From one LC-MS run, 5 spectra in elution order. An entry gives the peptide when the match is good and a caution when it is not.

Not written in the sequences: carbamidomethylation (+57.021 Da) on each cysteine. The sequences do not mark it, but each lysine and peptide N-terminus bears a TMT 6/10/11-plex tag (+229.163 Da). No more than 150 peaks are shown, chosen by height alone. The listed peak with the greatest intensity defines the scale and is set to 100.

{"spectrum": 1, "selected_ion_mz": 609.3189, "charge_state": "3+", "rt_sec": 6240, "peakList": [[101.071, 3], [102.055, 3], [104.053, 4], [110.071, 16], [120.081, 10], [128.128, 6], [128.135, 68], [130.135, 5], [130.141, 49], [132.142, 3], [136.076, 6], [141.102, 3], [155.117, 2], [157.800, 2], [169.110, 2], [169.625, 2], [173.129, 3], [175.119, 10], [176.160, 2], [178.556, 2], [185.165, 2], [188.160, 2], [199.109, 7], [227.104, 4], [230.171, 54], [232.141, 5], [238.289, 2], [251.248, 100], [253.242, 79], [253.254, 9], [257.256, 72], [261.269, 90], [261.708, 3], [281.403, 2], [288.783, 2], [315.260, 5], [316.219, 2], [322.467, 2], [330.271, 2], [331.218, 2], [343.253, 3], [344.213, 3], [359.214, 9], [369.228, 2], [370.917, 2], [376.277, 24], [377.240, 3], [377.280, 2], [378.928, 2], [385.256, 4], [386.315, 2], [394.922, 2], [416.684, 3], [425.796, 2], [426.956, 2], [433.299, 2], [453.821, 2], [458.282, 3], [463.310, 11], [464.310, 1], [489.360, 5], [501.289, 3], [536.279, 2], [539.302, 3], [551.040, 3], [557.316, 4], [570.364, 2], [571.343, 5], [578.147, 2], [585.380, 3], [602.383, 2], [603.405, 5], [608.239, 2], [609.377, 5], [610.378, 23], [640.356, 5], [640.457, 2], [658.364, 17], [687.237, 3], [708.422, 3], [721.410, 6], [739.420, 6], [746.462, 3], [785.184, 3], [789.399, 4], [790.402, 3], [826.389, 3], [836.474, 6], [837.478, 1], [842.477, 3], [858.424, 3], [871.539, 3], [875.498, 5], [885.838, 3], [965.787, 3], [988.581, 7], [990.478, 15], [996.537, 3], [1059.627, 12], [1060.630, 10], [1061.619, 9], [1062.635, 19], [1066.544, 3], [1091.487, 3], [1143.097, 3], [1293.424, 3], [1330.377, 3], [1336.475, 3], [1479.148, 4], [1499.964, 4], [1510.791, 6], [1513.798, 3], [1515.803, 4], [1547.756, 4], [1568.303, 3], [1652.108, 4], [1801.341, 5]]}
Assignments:
376.277  y1
463.310  y2
739.420  y4
836.474  y5
359.214  b1
557.316  b3
658.364  b4
789.399  b5
990.478  b7
721.410  y4-18
539.302  b3-18
640.356  b4-18
858.424  b6-18
331.218  a1
102.055  imm. E
104.053  imm. M
120.081  imm. F
230.171  intact tag
128.128  reporter ion
128.135  reporter ion
130.135  reporter ion
130.141  reporter ion
377.280  y1 iso1
464.310  y2 iso1
790.402  b5 iso1
837.478  y5 iso1
Proposed peptide: EPTTMSNPEFSK
Conf.: 98%
Formula: C74[13C]8H130N16[15N]2O26S | Monoisotopic mass: 1824.9333 Da | Error: +0.8 ppm | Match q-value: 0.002 | From protein: Uncharacterized protein (MGAL_10B044163, A0A8B6CM42)

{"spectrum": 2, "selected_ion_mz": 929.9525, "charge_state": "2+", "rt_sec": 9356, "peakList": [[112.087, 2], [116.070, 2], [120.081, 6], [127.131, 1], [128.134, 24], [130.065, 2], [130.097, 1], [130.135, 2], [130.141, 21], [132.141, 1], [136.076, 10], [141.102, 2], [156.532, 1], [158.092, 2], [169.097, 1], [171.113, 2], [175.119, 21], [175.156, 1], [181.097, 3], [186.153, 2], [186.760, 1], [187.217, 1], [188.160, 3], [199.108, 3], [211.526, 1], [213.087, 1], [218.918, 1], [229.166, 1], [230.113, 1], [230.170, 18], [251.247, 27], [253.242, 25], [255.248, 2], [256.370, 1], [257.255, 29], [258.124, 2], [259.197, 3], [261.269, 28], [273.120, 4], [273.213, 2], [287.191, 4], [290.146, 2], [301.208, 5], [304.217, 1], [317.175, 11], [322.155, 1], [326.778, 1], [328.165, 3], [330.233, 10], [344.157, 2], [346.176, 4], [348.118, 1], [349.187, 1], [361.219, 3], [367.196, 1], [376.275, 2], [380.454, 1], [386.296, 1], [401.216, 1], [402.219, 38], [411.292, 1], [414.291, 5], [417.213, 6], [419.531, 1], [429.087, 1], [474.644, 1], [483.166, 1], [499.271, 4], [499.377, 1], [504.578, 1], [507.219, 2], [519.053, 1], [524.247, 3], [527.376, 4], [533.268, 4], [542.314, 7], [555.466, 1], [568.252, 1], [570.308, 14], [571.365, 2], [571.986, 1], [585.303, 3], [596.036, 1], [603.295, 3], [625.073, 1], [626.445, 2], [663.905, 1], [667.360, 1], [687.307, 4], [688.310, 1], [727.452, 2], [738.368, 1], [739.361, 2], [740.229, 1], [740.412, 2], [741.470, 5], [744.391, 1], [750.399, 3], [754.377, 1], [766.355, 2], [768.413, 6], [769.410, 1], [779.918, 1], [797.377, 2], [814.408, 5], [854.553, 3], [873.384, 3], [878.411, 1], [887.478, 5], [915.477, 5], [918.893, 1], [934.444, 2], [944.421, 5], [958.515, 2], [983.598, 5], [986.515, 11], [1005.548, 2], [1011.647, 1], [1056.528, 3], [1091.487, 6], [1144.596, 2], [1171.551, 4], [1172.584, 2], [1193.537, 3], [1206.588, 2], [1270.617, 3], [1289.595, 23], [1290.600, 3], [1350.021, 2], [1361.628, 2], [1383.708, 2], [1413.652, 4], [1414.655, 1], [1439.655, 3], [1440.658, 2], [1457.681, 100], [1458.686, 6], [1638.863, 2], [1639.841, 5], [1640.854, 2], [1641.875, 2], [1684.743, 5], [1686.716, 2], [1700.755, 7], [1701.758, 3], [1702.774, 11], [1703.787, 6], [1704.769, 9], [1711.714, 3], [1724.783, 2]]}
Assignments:
175.119  y1
290.146  y2
524.247  y4
687.307  y5
873.384  y6
944.421  y7
1091.487  y8
1289.595  y10
1457.681  y12
287.191  b1
402.219  b2
499.271  b3
570.308  b4
667.360  b5
768.413  b6
915.477  b7
986.515  b8
1172.584  b9
158.092  y1-17
273.120  y2-17
344.157  y3-17
507.219  y4-17
750.399  b6-18
259.197  a1
542.314  a4
740.412  a6
887.478  a7
958.515  a8
1144.596  a9
141.102  internal PA-28
169.097  internal PA
171.113  internal PT-28
181.097  internal PT-18
199.108  internal PT
213.087  internal DP
258.124  internal AW
328.165  internal PTF-18
346.176  internal PTF
367.196  internal PAPT
417.213  internal APTF
568.252  internal FAWY
585.303  internal PAPTFA
603.295  internal PTFAW
766.355  internal PTFAWY
112.087  imm. R-17
120.081  imm. F
136.076  imm. Y
230.170  intact tag
127.131  reporter ion
128.134  reporter ion
130.135  reporter ion
130.141  reporter ion
688.310  y5 iso1
769.410  b6 iso1
1290.600  y10 iso1
1458.686  y12 iso1
Proposed peptide: GDPAPTFAWYYADR
Conf.: 99%
Formula: C85[13C]4H120N19[15N]O24 | Monoisotopic mass: 1857.8889 Da | Error: +0.8 ppm | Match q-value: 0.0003 | From protein: Hemicentin (MGAL_10B039176, A0A8B6HCL2)

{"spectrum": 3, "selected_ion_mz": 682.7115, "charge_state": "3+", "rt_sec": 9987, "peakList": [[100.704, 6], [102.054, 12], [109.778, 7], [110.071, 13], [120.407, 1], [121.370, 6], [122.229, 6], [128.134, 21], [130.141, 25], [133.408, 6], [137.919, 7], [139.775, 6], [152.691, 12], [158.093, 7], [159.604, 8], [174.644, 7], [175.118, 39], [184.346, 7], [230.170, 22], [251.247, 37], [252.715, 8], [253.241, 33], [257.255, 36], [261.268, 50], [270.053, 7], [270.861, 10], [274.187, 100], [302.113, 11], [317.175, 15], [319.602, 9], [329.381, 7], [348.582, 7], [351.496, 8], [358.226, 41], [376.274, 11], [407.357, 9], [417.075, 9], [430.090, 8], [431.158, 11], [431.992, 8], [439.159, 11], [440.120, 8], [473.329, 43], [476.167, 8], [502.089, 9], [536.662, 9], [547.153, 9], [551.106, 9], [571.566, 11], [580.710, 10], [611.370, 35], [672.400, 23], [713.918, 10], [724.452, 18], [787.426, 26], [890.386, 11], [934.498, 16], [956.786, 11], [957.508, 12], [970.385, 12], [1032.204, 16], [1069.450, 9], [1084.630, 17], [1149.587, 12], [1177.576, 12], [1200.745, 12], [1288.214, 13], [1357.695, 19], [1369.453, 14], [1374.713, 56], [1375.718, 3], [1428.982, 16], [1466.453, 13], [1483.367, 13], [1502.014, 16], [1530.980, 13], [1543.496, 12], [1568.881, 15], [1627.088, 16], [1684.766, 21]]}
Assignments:
175.118  y1
274.187  y2
672.400  y6
787.426  y7
934.498  y8
1177.576  y10
1374.713  b9
158.093  y1-17
611.370  b3-17
724.452  b4-17
1357.695  b9-17
102.054  imm. E
230.170  intact tag
128.134  reporter ion
130.141  reporter ion
1375.718  b9 iso1
Proposed peptide: LRELQNEFDIIGDVR
Conf.: 80%
Not ruled out: another sequence or form [20%]

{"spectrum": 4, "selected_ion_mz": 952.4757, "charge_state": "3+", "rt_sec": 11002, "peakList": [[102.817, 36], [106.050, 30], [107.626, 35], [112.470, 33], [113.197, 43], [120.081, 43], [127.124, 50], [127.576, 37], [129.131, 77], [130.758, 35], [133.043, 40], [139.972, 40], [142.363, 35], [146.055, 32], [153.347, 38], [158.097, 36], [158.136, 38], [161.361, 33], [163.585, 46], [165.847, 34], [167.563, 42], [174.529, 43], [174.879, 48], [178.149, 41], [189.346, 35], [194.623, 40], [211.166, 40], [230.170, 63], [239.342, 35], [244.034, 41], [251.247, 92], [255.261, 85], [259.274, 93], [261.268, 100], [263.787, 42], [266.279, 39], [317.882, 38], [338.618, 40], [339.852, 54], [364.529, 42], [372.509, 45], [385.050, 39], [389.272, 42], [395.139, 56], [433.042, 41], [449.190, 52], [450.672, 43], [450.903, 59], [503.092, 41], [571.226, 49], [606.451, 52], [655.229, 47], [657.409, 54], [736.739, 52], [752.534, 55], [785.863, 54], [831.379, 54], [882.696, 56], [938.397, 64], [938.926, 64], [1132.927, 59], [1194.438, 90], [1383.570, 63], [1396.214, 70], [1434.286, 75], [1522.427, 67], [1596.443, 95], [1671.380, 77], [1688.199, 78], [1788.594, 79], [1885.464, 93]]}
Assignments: -
Proposed peptide: unassigned

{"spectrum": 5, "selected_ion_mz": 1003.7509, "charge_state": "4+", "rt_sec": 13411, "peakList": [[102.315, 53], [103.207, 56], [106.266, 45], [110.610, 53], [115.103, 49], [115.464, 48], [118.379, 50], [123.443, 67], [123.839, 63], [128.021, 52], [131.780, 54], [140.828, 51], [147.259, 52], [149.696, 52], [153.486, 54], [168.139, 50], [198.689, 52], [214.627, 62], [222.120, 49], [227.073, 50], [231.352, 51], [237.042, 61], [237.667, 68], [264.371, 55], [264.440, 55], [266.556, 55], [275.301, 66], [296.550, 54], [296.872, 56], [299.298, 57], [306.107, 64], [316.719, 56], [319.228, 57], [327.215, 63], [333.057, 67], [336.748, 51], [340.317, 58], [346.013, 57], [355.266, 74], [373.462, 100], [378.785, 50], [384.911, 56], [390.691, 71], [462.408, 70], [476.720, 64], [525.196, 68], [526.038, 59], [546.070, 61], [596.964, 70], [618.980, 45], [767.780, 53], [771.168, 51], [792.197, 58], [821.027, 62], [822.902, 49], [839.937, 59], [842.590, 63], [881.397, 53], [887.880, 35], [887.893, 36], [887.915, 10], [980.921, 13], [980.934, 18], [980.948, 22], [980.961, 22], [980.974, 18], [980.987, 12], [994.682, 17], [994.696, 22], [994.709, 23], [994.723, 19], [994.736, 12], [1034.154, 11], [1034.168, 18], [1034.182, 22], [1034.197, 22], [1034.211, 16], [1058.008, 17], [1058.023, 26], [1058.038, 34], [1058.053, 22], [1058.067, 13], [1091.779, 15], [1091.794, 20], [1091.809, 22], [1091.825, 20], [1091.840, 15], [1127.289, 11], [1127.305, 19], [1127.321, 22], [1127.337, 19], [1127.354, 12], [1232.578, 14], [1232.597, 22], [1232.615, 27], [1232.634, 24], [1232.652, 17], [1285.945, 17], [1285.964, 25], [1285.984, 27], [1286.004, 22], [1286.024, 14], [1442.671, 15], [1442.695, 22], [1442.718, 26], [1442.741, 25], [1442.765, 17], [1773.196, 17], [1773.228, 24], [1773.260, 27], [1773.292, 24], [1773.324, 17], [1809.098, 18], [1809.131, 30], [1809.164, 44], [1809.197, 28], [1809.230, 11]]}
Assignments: -
Proposed peptide: no reliable match

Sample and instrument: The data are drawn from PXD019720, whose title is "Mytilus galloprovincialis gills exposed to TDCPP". Sample origin: Mytilus galloprovincialis. Conditions of this sample: run type: fraction series; material: gills; mixed conditions: control, solvent control (acetone) and TDCPP 10 µg/L at 7 and 28 days; extract: high pH reversed-phase peptide fraction; fraction: fraction 4. The proteins were cleaved with trypsin. Instrument of acquisition: LTQ Orbitrap Elite.